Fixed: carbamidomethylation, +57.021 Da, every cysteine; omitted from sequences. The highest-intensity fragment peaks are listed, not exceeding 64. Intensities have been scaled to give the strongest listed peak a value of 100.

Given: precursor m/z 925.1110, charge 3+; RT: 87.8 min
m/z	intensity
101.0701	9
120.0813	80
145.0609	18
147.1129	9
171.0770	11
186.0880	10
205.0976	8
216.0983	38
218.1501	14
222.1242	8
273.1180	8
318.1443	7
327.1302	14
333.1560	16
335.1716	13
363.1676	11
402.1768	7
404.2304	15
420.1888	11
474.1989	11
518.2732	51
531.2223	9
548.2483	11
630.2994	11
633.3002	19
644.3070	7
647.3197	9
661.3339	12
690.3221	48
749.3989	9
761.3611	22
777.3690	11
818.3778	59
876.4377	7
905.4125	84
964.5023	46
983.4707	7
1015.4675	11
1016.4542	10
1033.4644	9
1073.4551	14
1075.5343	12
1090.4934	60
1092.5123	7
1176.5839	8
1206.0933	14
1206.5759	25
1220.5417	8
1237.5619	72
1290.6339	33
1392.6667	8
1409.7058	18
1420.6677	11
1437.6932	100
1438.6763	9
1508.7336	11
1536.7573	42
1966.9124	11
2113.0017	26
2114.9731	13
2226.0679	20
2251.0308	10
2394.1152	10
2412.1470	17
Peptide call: SGAFGQIFRPDNFVFGQSGAGN(+0.98)NWAK (fairly confident, 95%)
Mods: deamidation on N22
Chemical formula: C126H177N35O37
Monoisotopic mass: 2772.3045 Da
Error: +2.4 ppm
Share of listed intensity explained: 84%
From protein: Tubulin beta-2 chain (betaTub85D, P61857)
Protein positions: 78-103
Taxon: Drosophila melanogaster
Residues whose order the peaks leave open: S1-G2, P10-D11
What each peak is: Q immonium at 101.07 | F immonium at 120.08 | b2 at 145.06 | y1 at 147.11 | internal GQ at 186.09 | internal FG at 205.10 | b3 at 216.10 | y2 at 218.15 | internal GQS at 273.12 | internal PDN at 327.13 | internal FGQ at 333.16 | a4 at 335.17 | b4 at 363.17 | b5-H2O at 402.18 | y3 at 404.23 | b5 at 420.19 | internal PDNF at 474.20 | y4 at 518.27 | b6-NH3 at 531.22 | b6 at 548.25 | y5 at 633.30 | b7-NH3 at 644.31 | b7 at 661.33 | y6 at 690.32 | y7 at 761.36 | y8 at 818.38 | y9 at 905.41 | b9 at 964.50 | y18++ at 983.47 | y10-H2O at 1015.47 | y10-NH3 at 1016.45 | y10 at 1033.46 | y11 at 1090.49 | b11 at 1176.58 | y22++ at 1206.09 | y12-NH3 at 1220.54 | y12 at 1237.56 | b12 at 1290.63 | a13 at 1409.71 | b13-NH3 at 1420.67 | b13 at 1437.69 | b14 at 1536.76 | y19 at 2113.00 | y20 at 2226.07 | y22-NH3 at 2394.12

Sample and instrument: Species of origin: Drosophila melanogaster. Sample details: strain: w1118; material: sperm from seminal vesicles; time: 7 days old; medium: cornmeal medium. The sample was digested using trypsin. Acquired on Q Exactive.